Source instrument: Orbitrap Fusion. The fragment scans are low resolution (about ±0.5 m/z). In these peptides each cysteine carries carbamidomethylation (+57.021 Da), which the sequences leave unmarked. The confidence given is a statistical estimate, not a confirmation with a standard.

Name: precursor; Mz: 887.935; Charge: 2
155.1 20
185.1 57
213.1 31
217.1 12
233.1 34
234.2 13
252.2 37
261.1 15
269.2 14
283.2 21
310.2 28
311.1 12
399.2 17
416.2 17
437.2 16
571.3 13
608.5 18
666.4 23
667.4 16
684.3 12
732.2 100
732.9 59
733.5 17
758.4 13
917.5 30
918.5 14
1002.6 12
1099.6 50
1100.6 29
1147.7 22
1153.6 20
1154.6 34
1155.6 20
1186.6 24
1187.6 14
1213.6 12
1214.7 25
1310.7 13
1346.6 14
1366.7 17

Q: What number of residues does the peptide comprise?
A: Residues: 15.

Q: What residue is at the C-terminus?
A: Lysine [K].

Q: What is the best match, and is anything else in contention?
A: VLSECSPLMNDIFNK[Label:13C(6)15N(2)]
Est. probability: 0.99
Competing matches: none in contention

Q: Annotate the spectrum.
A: a2 (185.1); y9 (1099.6); y2-NH3 (252.2); b2 (213.1); y9 isotope (1100.6); y10 (1186.6); b3-NH3 (283.2); y1 (155.1); y3 (416.2); y3-NH3 (399.2); y11 (1346.6); y2 (269.2); y10 isotope (1187.6); b5-H2O (571.3); y6 (758.4); y8 (1002.6)

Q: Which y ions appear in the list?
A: y1, y2, y3, y6, y8, y9, y10 and y11.

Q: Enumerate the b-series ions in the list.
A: b2.

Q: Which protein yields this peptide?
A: Coatomer subunit beta (COPB1, P53618), residues 619 to 633.

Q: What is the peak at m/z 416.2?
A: m/z 416.2 is labelled y3, which refers to the last 3 residues (FNK), charge 1+.